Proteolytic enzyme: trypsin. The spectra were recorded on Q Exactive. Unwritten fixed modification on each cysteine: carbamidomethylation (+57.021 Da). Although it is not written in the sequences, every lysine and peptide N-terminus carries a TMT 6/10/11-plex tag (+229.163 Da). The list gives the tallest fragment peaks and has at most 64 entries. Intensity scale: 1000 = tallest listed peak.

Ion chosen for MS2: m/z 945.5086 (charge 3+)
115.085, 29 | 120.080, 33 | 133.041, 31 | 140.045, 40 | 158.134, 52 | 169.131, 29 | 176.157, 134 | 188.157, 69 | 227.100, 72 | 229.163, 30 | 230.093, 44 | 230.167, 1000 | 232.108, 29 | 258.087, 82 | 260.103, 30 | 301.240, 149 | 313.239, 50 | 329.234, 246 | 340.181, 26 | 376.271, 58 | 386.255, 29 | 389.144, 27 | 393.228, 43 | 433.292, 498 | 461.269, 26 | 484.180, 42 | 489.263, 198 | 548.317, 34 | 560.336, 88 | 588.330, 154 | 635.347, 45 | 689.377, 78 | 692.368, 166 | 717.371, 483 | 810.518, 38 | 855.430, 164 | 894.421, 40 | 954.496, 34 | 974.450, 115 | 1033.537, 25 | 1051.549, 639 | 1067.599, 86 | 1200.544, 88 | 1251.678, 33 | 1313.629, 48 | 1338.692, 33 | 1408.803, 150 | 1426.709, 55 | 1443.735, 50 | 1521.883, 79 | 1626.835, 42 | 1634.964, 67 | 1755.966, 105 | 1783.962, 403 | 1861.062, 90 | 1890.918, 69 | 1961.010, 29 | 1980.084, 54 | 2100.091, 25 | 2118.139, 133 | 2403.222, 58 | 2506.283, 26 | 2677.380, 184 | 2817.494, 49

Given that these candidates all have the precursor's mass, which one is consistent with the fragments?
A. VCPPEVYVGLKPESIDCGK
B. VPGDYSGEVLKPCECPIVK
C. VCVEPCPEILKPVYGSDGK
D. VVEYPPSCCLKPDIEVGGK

Candidate C. b and y ions matched: 5 for A, 3 for B, 24 for C and 4 for D.

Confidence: near certain, 99%
Interpreted peaks:
m/z 133.041: imm. C(cam)
m/z 227.100: internal EP
m/z 230.093: internal PC-CO
m/z 230.167: cleaved tag
m/z 232.108: internal CV-CO
m/z 258.087: internal PC
m/z 260.103: internal CV
m/z 301.240: a1
m/z 329.234: b1
m/z 340.181: internal PEI
m/z 376.271: y1
m/z 389.144: internal CVE
m/z 433.292: y2
m/z 461.269: a2
m/z 484.180: internal EPCP
m/z 489.263: b2
m/z 548.317: y3
m/z 560.336: a3
m/z 588.330: b3
m/z 635.347: y4
m/z 689.377: a4
m/z 692.368: y5
m/z 717.371: b4
m/z 810.518: internal PEILK
m/z 855.430: y6
m/z 954.496: y7
m/z 974.450: b6
m/z 1033.537: y8-H2O
m/z 1051.549: y8
m/z 1200.544: b8
m/z 1313.629: b9
m/z 1408.803: y9
m/z 1426.709: b10
m/z 1521.883: y10
m/z 1634.964: y11
m/z 1755.966: a11
m/z 1783.962: b11
m/z 1861.062: y13
m/z 1980.084: b13
m/z 2118.139: y15
m/z 2506.283: y18